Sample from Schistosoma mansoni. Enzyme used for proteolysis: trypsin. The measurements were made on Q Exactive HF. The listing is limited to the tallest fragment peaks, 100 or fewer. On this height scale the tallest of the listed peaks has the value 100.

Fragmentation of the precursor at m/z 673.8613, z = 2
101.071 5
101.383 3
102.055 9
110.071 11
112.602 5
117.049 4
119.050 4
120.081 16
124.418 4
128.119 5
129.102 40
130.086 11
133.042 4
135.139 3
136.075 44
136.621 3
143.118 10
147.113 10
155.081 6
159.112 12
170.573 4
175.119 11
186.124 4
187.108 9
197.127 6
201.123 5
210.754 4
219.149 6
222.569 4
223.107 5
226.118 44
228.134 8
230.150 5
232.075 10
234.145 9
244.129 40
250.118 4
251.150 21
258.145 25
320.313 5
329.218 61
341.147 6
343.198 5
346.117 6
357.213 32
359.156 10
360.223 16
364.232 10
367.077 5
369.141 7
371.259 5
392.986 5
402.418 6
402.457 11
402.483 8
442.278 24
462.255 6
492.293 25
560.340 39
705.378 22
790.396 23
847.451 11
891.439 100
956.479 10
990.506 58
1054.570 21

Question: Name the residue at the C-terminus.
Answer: Lysine (K).

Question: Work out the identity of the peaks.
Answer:
| m/z | ion |
|---|---|
| 129.102 | y1-H2O |
| 130.086 | y1-NH3 |
| 147.113 | y1 |
| 159.112 | a2 |
| 187.108 | b2 |
| 201.123 | int. VT |
| 226.118 | b3-H2O |
| 228.134 | int. IN |
| 244.129 | b3 |
| 258.145 | int. SGL |
| 329.218 | a4 |
| 343.198 | y3-NH3 |
| 357.213 | b4 |
| 360.223 | y3 |
| 560.340 | y5 |
| 790.396 | y7 |
| 891.439 | y8 |
| 990.506 | y9 |

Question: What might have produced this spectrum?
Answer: VSGLVTDN[+0.9840]SINVK
Confidence: 0.98
Competing matches: none found

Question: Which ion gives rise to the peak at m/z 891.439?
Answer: Ion: y8. m/z: 891.439. Corresponds to the last 8 residues (TDNSINVK), charge 1+.

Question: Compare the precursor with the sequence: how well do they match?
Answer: The computed m/z is 673.8617; the error is therefore -0.6 ppm.

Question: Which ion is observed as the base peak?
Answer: m/z 891.439 = y8; the last 8 residues (TDNSINVK), charge 1+.